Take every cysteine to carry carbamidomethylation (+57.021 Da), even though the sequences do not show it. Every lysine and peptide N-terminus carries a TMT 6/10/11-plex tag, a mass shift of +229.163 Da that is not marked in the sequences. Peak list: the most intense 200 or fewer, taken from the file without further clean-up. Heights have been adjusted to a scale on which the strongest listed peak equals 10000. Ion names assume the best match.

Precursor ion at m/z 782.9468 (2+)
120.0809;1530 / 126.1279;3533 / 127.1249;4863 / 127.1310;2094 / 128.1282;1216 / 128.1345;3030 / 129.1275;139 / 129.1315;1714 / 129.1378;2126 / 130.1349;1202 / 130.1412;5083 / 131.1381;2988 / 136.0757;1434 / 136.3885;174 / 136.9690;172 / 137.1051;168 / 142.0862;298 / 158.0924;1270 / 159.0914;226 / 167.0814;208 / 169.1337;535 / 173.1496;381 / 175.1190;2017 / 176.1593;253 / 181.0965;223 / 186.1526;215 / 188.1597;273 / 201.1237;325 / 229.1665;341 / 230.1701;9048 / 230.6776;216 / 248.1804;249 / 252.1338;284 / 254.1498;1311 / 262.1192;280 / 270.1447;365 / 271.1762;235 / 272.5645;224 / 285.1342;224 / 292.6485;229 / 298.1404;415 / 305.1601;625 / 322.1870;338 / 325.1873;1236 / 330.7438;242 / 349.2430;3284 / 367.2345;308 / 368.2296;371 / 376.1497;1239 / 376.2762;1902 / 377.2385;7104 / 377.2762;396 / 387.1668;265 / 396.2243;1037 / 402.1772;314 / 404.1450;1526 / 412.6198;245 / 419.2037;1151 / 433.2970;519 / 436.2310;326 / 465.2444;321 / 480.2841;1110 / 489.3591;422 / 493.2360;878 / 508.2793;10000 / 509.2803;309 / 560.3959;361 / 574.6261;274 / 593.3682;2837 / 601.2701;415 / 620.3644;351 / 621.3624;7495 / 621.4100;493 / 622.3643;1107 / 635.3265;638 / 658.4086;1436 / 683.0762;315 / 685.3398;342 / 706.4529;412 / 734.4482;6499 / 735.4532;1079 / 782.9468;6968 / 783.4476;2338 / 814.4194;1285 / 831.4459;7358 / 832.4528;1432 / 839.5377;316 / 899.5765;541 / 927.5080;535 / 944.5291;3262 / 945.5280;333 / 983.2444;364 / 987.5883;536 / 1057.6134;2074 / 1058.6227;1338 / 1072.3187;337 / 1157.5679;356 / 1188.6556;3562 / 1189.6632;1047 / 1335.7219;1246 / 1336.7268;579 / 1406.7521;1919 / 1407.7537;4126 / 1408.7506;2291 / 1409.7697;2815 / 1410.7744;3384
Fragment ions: 175.1190 (y1 +R); 322.1870 (y2 +F); 436.2310 (y3 +N); 635.3265 (y6 +GAA); 831.4459 (y8 +PV); 944.5291 (y9 +L); 1057.6134 (y10 +I); 1188.6556 (y11 +M); 377.2385 (b1 +F); 508.2793 (b2 +M); 621.3624 (b3 +I); 734.4482 (b4 +L); 987.5883 (b7 +PVG); 158.0924 (y1-NH3); 305.1601 (y2-NH3); 419.2037 (y3-NH3); 814.4194 (y8-NH3); 927.5080 (y9-NH3); 349.2430 (a1); 480.2841 (a2); 593.3682 (a3); 706.4529 (a4); 782.9468 (p^2); 254.1498 (PVG internal); 262.1192 (NF internal); 325.1873 (PVGA internal); 367.2345 (LPVG internal); 396.2243 (PVGAA internal); 120.0809 (F immonium); 230.1701 (cleaved tag); 126.1279 (tag reporter); 127.1249 (tag reporter); 127.1310 (tag reporter); 128.1282 (tag reporter); 128.1345 (tag reporter); 129.1275 (tag reporter); 129.1315 (tag reporter); 129.1378 (tag reporter); 130.1349 (tag reporter); 130.1412 (tag reporter); 131.1381 (tag reporter); 509.2803 (b2 isotope); 622.3643 (b3 isotope); 735.4532 (b4 isotope); 783.4476 (p^2 isotope); 832.4528 (y8 isotope); 945.5280 (y9 isotope); 1058.6227 (y10 isotope); 1189.6632 (y11 isotope)
Possible sequences:
1) FMILPVGAANFR (confidence 0.99)
PTMs: only the fixed ones
Formula: C71[13C]4H118N17[15N]O16S
Theoretical neutral mass: 1563.8798 Da
Intensity explained: 76%
Cleavages seen: 9 of 11
Source protein: Alpha-enolase (ENO1, P06733)
Organism: Homo sapiens
Precursor neutral mass: 1563.879 Da
Peptide ends: one end was not made by the enzyme
Residues whose order the peaks leave open: P5-V6

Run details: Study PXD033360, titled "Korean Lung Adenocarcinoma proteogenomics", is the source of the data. Source organism: Homo sapiens. The protease used was trypsin. For these measurements the instrument was Q Exactive and fragmentation was done by HCD.